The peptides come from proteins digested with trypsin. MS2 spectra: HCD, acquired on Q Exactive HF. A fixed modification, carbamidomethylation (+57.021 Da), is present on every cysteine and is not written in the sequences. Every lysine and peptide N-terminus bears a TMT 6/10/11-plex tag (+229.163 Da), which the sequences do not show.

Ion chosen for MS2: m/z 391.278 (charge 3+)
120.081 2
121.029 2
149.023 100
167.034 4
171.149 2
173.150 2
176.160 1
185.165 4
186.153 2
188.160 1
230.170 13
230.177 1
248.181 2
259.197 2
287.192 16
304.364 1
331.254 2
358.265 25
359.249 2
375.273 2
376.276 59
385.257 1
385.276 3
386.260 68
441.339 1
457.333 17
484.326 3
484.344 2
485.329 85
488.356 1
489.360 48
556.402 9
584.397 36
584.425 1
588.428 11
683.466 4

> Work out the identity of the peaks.
376.276,y1
489.360,y2
588.428,y3
287.192,b1
386.260,b2
485.329,b3
584.397,b4
683.466,b5
359.249,y1-NH3
259.197,a1
358.265,a2
457.333,a3
556.402,a4
385.276,p-H2O³⁺
230.170,tag ion

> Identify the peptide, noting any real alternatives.
* GVVVVIK | 99%